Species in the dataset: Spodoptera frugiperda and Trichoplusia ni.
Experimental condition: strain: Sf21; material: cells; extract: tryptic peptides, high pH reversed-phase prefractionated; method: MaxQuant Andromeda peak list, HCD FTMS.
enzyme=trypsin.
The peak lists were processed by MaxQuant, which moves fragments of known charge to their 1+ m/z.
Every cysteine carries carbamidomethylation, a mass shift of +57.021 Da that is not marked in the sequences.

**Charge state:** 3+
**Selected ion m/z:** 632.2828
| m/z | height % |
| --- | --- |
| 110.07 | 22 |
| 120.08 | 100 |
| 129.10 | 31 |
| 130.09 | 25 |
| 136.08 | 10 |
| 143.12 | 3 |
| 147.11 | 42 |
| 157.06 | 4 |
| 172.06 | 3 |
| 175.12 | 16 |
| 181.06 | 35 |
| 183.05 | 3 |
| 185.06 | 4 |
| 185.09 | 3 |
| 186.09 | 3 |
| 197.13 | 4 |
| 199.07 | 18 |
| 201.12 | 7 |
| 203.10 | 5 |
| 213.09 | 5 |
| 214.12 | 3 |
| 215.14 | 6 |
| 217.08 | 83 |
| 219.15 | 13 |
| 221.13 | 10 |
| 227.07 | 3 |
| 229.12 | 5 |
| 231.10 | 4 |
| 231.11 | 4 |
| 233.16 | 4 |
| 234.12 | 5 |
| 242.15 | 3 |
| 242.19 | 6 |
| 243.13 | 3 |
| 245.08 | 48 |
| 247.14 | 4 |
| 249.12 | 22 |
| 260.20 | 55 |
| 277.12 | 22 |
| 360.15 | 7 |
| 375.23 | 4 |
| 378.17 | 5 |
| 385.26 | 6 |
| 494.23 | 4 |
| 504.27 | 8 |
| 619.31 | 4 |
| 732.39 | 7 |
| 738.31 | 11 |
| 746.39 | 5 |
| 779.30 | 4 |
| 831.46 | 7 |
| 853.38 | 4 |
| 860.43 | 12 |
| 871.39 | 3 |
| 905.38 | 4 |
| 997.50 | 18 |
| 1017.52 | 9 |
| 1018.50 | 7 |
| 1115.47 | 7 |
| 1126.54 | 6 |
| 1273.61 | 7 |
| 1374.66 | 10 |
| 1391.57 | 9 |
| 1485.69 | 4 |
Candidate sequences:
1. DEFETFEHNIEEDIK	secure
Modifications: none; Matched intensity: 74%; Backbone bonds with an ion: 11 of 14; Order not shown by the fragments: D1-E2, F3-E4, I10-E11
Interpreted peaks:
110.07,immonium H
120.08,immonium F
129.10,y1-H2O
130.09,y1-NH3
147.11,y1
201.12,internal DI-CO
203.10,internal ET-CO
213.09,internal ET-H2O
215.14,internal IE-CO
217.08,a2
221.13,internal TF-CO
227.07,b2-H2O
229.12,internal DI
231.10,internal ET
231.11,internal TF-H2O
242.19,y2-H2O
243.13,internal IE
245.08,b2
249.12,internal TF
260.20,y2
277.12,internal EF
360.15,internal FET-H2O
375.23,y3
378.17,internal FET
494.23,internal EHNI
504.27,y4
746.39,y6
860.43,y7
997.50,y8
1126.54,y9
1273.61,y10
1374.66,y11
1391.57,b11
1485.69,y12-H2O